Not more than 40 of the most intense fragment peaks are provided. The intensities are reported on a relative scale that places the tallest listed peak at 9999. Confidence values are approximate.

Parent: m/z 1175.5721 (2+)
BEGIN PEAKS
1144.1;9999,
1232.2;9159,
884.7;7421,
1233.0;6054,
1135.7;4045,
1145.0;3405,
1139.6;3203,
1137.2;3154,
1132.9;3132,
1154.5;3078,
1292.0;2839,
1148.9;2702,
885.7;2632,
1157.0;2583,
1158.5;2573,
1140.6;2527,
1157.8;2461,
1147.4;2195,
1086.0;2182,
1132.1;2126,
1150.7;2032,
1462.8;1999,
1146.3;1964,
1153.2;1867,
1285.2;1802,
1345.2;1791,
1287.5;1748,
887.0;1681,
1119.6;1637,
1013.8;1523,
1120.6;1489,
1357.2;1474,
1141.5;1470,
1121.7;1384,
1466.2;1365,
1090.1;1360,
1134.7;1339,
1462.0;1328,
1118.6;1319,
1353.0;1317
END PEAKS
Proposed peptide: VSIALEEM[Oxidation]GLDYEPHTFNIR, uncertain
Precursor neutral mass: 2349.130 Da
Ion assignments:
- y(7), 884.7
- y(8), 1013.8
- y(7) isotope, 885.7

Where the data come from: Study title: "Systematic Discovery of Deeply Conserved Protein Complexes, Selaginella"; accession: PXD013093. Sample from Selaginella moellendorffii. Sample details: run type: fraction series; material: green tissue; extract: native protein extract, size exclusion chromatography; fraction: SEC fraction 23. The sample was digested using trypsin. The spectra were recorded on Orbitrap Fusion Lumos. Fragment masses are of low resolution, good to about 0.5 m/z.